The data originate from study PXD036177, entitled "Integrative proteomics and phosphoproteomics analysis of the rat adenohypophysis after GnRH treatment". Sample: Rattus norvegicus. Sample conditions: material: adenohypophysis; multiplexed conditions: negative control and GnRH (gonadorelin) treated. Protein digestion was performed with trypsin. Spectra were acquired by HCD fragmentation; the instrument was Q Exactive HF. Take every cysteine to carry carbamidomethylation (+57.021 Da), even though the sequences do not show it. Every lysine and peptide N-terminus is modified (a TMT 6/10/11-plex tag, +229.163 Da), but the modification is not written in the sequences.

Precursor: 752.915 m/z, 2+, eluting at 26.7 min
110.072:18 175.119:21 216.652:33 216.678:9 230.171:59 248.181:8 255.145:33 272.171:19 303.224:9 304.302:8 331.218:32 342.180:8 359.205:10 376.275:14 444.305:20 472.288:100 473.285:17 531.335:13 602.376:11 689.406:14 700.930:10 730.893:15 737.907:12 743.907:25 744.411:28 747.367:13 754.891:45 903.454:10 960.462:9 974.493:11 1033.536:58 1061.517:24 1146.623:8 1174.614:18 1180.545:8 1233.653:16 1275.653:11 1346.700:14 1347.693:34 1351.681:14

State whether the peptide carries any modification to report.
No, none to report.

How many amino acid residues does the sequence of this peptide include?
A total of 12 residues.

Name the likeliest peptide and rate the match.
TLSASTQDLSPR (firm, 99%)

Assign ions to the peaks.
ion	m/z
y1	175.119
tag ion	230.171
y2-NH3	255.145
y2	272.171
a1	303.224
b1	331.218
y3-NH3	342.180
y3	359.205
b2	444.305
y4	472.288
b3	531.335
b4	602.376
b5	689.406
parent-H2O^2	743.907
parent-H2O^2 iso1	744.411
y8	903.454
y9	974.493
b8	1033.536
y10	1061.517
b9	1146.623
y11	1174.614
b10	1233.653

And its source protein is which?
Kinesin light chain 3 (Klc3, Q68G30), residues 494 to 505.

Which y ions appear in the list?
y1, y2, y3, y4, y8, y9, y10 and y11.

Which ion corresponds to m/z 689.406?
It is b5 at m/z 689.406: the first 5 residues (TLSAS), charge 1+.